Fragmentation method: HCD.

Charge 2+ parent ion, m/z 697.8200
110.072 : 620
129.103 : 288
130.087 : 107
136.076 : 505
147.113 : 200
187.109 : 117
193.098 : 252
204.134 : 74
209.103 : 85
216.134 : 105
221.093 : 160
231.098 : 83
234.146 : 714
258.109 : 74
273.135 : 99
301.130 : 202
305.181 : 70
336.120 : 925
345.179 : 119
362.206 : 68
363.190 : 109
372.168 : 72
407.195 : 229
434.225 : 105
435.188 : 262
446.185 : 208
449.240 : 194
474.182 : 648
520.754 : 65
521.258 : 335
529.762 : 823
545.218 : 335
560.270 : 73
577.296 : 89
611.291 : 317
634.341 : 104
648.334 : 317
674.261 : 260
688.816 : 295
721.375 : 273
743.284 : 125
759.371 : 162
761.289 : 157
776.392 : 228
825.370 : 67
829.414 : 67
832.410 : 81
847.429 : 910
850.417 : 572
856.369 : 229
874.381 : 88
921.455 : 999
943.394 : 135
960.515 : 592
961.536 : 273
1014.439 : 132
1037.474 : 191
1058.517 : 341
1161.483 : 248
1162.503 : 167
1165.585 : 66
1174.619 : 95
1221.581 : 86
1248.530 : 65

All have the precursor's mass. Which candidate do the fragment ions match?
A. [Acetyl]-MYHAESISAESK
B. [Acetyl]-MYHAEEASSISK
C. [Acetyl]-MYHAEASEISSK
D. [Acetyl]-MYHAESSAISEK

Best fit: A
For the b and y ions, the match counts are 20 for A, 14 for B, 14 for C and 15 for D.

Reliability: 99%
Peak identities: 110.072 H immonium, 129.103 y1-H2O, 130.087 y1-NH3, 136.076 Y immonium, 147.113 y1, 209.103 internal HA, 216.134 y2-H2O, 234.146 y2, 273.135 internal YH-CO, 301.130 internal YH, 345.179 y3-H2O, 363.190 y3, 372.168 internal YHA, 434.225 y4, 446.185 a3, 474.182 b3, 520.754 y10-H2O 2+, 521.258 y5, 529.762 y10 2+, 545.218 b4, 611.291 y11 2+, 634.341 y6, 674.261 b5, 688.816 prec-H2O 2+, 721.375 y7, 743.284 b6-H2O, 761.289 b6, 832.410 y8-H2O, 850.417 y8, 856.369 b7-H2O, 874.381 b7, 921.455 y9, 943.394 b8-H2O, 1014.439 b9-H2O, 1058.517 y10, 1161.483 b10, 1221.581 y11, 1248.530 b11